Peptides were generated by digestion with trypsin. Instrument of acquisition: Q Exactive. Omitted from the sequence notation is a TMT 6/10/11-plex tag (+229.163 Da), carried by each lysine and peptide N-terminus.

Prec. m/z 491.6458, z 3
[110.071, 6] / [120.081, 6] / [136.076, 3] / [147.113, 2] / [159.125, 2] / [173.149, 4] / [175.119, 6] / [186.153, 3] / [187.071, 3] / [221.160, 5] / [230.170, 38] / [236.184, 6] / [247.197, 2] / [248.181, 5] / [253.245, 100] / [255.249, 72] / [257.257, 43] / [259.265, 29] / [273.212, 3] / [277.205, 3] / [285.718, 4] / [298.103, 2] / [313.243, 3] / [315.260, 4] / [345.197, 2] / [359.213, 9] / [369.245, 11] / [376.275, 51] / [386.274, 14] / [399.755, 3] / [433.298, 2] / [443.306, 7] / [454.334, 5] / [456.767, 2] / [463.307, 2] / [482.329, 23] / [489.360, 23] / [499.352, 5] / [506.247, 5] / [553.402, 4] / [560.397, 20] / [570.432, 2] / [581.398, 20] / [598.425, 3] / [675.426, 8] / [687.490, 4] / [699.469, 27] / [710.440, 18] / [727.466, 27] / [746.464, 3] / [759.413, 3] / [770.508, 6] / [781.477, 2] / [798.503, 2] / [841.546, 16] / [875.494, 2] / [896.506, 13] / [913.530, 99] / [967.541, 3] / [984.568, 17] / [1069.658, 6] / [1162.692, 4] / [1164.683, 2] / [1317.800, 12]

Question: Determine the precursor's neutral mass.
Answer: (m/z − 1.00728) × 3 = 1471.916 Da.

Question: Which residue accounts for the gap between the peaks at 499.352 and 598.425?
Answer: A difference of 99.073 is observed; it matches valine (V), residue mass 99.068.

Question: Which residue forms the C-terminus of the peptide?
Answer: Lysine, i.e. K.

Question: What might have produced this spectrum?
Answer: RLVEADALK
Probability correct: 99%
Alternatives: none found

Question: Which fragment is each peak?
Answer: 187.07 internal AD, 230.17 tag ion, 376.28 y1+, 386.27 b1+, 399.76 b5++, 482.33 b2-NH3+, 489.36 y2+, 499.35 b2+, 560.40 y3+, 570.43 a3+, 581.40 b3-NH3+, 598.43 b3+, 675.43 y4+, 699.47 a4+, 710.44 b4-NH3+, 727.47 b4+, 746.46 y5+, 770.51 a5+, 781.48 b5-NH3+, 798.50 b5+, 896.51 b6-NH3+, 913.53 b6+, 967.54 b7-NH3+, 984.57 b7+